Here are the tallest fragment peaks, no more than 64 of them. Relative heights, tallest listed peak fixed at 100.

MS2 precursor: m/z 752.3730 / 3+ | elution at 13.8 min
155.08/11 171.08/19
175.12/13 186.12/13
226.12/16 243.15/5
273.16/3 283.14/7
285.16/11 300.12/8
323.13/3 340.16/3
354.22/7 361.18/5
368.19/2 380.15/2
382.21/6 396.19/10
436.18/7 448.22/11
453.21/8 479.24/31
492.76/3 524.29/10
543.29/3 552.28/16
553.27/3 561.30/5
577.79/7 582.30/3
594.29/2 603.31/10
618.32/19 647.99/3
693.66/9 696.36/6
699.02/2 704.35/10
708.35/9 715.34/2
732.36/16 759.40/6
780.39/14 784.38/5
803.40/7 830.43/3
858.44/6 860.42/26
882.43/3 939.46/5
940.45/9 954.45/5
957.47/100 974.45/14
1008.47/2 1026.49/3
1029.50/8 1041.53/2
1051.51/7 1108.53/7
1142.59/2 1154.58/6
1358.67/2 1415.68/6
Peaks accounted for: none made
Best candidate: none found

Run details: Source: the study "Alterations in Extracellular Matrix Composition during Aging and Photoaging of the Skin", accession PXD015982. This one is from Homo sapiens. Recorded for this sample: material: skin, hip; extract: insoluble ECM fraction (CNBr digest). Digestion protease: trypsin. Acquisition instrument: LTQ Orbitrap Velos.